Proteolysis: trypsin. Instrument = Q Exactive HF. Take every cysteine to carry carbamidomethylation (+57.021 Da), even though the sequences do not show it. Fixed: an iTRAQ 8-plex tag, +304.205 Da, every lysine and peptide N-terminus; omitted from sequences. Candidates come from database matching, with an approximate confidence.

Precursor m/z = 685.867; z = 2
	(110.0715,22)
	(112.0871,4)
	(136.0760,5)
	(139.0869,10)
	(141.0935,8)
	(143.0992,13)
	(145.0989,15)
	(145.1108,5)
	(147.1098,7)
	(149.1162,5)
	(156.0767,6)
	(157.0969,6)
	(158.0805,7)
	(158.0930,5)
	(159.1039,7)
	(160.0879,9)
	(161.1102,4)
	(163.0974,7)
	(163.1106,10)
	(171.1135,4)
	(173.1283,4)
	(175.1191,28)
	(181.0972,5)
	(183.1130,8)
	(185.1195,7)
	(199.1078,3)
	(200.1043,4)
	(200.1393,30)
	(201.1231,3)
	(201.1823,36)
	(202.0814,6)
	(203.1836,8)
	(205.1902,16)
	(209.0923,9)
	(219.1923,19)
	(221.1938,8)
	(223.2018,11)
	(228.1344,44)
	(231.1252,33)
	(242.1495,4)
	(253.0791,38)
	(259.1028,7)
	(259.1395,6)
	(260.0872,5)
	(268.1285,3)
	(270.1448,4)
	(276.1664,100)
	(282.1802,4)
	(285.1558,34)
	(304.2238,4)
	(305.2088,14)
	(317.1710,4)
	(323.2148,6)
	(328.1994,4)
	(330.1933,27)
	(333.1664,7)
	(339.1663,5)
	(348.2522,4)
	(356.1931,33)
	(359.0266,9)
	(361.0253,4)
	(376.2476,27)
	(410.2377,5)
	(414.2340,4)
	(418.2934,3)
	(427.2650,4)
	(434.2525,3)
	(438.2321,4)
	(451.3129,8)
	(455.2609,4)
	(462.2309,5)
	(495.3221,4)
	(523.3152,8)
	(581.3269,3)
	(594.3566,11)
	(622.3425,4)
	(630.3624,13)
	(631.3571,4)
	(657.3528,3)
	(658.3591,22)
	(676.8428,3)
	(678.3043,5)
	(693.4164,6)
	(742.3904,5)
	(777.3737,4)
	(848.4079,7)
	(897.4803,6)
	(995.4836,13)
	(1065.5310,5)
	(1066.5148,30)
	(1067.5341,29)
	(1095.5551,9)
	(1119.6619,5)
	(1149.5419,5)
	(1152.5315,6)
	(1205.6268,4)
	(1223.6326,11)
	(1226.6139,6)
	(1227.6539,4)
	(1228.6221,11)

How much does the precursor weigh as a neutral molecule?
By the relation M = (m/z − 1.00728) × 2, M is 1369.719 Da.

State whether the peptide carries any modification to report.
No, nothing to report.

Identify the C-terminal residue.
It is arginine (R).

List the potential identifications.
AFAVSEADTR
Match confidence: confident, 99%

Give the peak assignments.
ion	m/z
y2	276.17
y1	175.12
b1	376.25
y9	995.48
b3	594.36
b8	1095.56
b2	523.32
y8	848.41
y2-NH3	259.14
b4	693.42
y6	678.30
y1-NH3	158.09
y4	462.23
a2	495.32
imm(R-NH3)	112.09
a1	348.25
y7	777.37

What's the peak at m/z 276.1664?
Peak m/z 276.1664 -> y2: the last 2 residues (TR), charge 1+.

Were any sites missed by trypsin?
Missed cleavages: none.

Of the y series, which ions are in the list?
y1, y2, y4, y6, y7, y8 and y9.